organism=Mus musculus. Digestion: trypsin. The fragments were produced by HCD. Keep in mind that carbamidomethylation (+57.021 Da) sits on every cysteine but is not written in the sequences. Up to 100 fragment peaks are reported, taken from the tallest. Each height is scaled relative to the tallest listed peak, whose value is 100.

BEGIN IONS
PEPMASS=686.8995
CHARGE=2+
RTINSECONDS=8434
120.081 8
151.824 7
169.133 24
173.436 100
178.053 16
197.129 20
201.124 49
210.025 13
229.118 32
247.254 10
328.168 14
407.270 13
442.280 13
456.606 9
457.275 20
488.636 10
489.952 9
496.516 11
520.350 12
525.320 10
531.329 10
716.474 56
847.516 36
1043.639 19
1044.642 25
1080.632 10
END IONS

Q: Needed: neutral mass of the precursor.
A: (m/z − 1.00728) × 2 = 1371.784 Da.

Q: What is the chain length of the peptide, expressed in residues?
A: Peptide length = 12 residues.

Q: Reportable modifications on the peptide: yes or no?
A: No.

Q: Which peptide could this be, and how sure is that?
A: DLTPVMPVIFIK
Confidence: 99%

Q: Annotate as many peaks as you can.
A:
- 716.474: y_6
- 201.124: a_2
- 847.516: y_7
- 229.118: b_2
- 169.133: internal PV-28
- 197.129: internal PV
- 1043.639: y_9
- 328.168: internal PVM
- 407.270: y_3
- 520.350: y_4
- 120.081: immonium F

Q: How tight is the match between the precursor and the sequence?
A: Against the calculated m/z of 686.8991, the error is +0.6 ppm.

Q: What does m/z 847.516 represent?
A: m/z 847.516 is y_7: the last 7 residues (MPVIFIK), charge 1+.